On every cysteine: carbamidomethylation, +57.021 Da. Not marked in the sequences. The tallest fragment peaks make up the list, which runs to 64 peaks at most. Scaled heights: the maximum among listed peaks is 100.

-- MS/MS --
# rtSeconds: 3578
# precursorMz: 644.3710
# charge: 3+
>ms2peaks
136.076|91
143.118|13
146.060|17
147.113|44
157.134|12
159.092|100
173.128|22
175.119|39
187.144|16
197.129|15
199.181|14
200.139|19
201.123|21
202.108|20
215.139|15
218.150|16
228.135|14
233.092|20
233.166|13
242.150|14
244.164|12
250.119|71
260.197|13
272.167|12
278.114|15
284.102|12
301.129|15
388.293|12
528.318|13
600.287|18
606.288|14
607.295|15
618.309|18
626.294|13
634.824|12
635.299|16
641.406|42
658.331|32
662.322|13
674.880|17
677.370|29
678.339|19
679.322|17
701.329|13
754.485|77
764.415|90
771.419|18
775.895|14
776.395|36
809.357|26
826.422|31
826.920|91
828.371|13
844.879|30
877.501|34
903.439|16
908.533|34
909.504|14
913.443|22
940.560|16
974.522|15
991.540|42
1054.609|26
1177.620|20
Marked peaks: Imm-W at 159.092 | y7 at 764.415 | b7 at 754.485 | y1 at 147.113 | b6 at 641.406 | y9 at 991.540 | y8 at 877.501 | b9 at 1054.609 | y10 at 1177.620 | b8 at 940.560 | y9-NH3 at 974.522 | b5 at 528.318 | y2 at 260.197 | y3 at 388.293
Shortlist: {"KQITGLLWNLSSSDKLK": "99%"}
Theoretical neutral mass: 1930.0888 Da
Precursor error: +1.2 ppm
Intensity explained: 33%
Bonds covered: 9 of 16
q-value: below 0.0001
Source protein: Plakophilin-2 (Pkp2, Q9CQ73)
Position in protein: 414-430
Organism: Mus musculus
Observed mass: 1930.091 Da
Stretches of unproven order: K1-G5, S11-D14

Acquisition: The sample comes from Mus musculus. Protease for the digest: trypsin. Fragmentation = HCD.